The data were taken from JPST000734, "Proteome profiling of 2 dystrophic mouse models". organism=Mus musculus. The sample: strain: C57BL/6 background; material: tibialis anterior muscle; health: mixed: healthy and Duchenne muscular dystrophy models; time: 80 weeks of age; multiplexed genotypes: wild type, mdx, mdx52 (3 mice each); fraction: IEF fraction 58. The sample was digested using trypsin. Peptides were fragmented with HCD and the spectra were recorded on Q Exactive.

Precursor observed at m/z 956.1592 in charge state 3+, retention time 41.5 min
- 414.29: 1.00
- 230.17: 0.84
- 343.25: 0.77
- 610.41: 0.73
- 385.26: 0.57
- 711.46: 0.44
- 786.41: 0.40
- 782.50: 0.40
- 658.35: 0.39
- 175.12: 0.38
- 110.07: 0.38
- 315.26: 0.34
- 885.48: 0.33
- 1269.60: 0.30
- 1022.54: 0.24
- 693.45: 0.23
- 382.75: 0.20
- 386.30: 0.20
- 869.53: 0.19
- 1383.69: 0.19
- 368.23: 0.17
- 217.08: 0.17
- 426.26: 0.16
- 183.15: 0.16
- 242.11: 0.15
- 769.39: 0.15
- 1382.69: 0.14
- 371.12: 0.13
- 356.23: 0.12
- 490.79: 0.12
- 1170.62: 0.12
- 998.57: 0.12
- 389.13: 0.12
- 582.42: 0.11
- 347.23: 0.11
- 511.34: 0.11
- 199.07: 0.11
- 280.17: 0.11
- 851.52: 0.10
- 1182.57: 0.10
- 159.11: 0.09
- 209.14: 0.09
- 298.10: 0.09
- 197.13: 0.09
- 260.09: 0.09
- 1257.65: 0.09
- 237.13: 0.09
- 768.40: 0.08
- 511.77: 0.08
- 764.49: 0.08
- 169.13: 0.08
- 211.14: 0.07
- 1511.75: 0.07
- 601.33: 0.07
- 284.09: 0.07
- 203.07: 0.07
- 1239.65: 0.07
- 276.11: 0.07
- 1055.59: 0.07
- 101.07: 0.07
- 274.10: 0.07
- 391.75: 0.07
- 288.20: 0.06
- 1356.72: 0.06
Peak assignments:
175.12 y(1)
288.20 y(2)
385.26 y(3)
601.33 y(5)
658.35 y(6)
786.41 y(7)
885.48 y(8)
1022.54 y(9)
511.77 y(9)²⁺
1182.57 y(10)
1269.60 y(11)
1382.69 y(12)
343.25 b(1)
414.29 b(2)
511.34 b(3)
610.41 b(4)
711.46 b(5)
782.50 b(6)
869.53 b(7)
998.57 b(8)
1055.59 b(9)
1170.62 b(10)
1257.65 b(11)
1356.72 b(12)
368.23 y(3)-NH3
768.40 y(7)-H2O
769.39 y(7)-NH3
693.45 b(5)-H2O
764.49 b(6)-H2O
851.52 b(7)-H2O
1239.65 b(11)-H2O
315.26 a(1)
386.30 a(2)
582.42 a(4)
169.13 internal-PV-CO
183.15 internal-PI-CO
197.13 internal-PV
199.07 internal-SE-H2O
203.07 internal-DS
209.14 internal-HV-CO
211.14 internal-PI
217.08 internal-SE
237.13 internal-HV
260.09 internal-GDS
274.10 internal-SEG
298.10 internal-C[Carbamidomethyl]H
389.13 internal-SEGD
101.07 Q immonium
110.07 H immonium
230.17 tag ion
1383.69 y(12) iso1
Proposed sequence: [TMT6plex]-LAPVTASEGDSVQLSC[Carbamidomethyl]HVQGSEPIR (99%)
Chemical formula: C118[13C]4H201N34[15N]O42S
Calculated mass: 2865.4494 Da
Share of listed intensity explained: 89%
Bond coverage: 23 of 24
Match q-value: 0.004
Protein match: Titin (Ttn, A2ASS6)
Location: 9240-9264
Peptide ends: one end was not made by the enzyme